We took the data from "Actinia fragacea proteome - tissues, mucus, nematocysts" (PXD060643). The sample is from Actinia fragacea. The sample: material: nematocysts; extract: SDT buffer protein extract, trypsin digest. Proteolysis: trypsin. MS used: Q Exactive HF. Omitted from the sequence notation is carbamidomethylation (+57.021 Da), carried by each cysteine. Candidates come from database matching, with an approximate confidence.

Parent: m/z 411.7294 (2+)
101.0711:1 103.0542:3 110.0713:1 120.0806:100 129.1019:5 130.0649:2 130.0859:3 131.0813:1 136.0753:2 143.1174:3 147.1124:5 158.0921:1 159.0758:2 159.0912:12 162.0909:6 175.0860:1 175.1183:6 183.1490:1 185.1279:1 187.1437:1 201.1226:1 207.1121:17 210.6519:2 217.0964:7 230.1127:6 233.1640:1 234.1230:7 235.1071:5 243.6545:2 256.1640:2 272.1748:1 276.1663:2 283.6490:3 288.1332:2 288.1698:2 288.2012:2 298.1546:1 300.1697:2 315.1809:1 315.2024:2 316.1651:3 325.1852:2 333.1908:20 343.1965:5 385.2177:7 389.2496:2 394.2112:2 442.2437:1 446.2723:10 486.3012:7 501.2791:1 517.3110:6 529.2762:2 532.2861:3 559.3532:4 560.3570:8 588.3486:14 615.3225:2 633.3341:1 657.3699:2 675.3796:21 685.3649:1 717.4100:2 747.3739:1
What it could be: {"FSAALWK": "99%"}
Modified residues: none; Formula: C41H59N9O9; Calculated monoisotopic mass: 821.4436 Da; Share of listed intensity explained: 71%; From protein: Dehydrogenase/reductase SDR family member 4-like (LOC116300110, A0A6P8I9N7); Protein positions: 218-224; Neutral mass: 821.444 Da; Order taken from the database: none
Interpreted peaks:
* 120.0806 = imm F
* 675.3796 = y6
* 333.1908 = y2
* 207.1121 = a2
* 588.3486 = y5
* 159.0912 = imm W
* 446.2723 = y3
* 217.0964 = b2-H2O
* 230.1127 = int(SAA)
* 517.3110 = y4
* 343.1965 = int(SAAL)
* 147.1124 = y1
* 235.1071 = b2
* 129.1019 = y1-H2O
* 130.0859 = y1-NH3
* 316.1651 = y2-NH3
* 256.1640 = int(AAL)
* 288.1332 = b3-H2O
* 300.1697 = int(LW)
* 159.0758 = int(SA)
* 657.3699 = y6-H2O
* 315.1809 = y2-H2O
* 272.1748 = int(LW-CO)
* 185.1279 = int(AL)
* 442.2437 = int(AALW)
* 131.0813 = int(SA-CO)